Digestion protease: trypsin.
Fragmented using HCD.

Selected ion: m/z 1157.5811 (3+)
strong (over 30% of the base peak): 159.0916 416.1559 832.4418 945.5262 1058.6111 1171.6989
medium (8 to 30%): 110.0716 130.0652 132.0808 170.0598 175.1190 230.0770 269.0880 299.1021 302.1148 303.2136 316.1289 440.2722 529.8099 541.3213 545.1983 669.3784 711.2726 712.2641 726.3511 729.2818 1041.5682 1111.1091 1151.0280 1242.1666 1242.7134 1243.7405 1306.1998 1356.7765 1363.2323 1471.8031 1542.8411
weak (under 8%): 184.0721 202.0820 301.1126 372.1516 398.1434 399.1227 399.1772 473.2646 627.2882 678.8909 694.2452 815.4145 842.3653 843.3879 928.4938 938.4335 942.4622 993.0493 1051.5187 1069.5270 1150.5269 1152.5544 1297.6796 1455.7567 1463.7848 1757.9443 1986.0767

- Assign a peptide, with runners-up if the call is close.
  * NDWETTIENFHVVETLADNAIIIYQTHKR (99%)

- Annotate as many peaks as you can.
  imm(H) = 110.0716, imm(W) = 159.0916, y1+ = 175.1190, a2+ = 202.0820, b2+ = 230.0770, int. ADN = 301.1126, int. DW = 302.1148, y2+ = 303.2136, int. WE = 316.1289, int. ADNA = 372.1516, b3-H2O+ = 398.1434, int. NFH = 399.1772, b3+ = 416.1559, y3+ = 440.2722, y7++ = 473.2646, y8++ = 529.8099, y4+ = 541.3213, b4+ = 545.1983, y5+ = 669.3784, y11++ = 678.8909, b6-H2O+ = 729.2818, y6-NH3+ = 815.4145, y6+ = 832.4418, b7-H2O+ = 842.3653, y7-NH3+ = 928.4938, y7+ = 945.5262, y17++ = 993.0493, y8+ = 1058.6111, y19++ = 1111.1091, b20++ = 1150.5269, b20++ 13C = 1151.0280, y9+ = 1171.6989, y22-NH3++ = 1297.6796, y11+ = 1356.7765, y25++ = 1463.7848, y12+ = 1471.8031, y13+ = 1542.8411

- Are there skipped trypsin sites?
  1 in total, after K28.

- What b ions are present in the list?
  b2, b3, b4 and b20.

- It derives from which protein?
  Ceramide transfer protein (CERT1, Q9Y5P4), residues 469 to 497.

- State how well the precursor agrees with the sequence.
  Calc. m/z 1157.5828, error -1.5 ppm.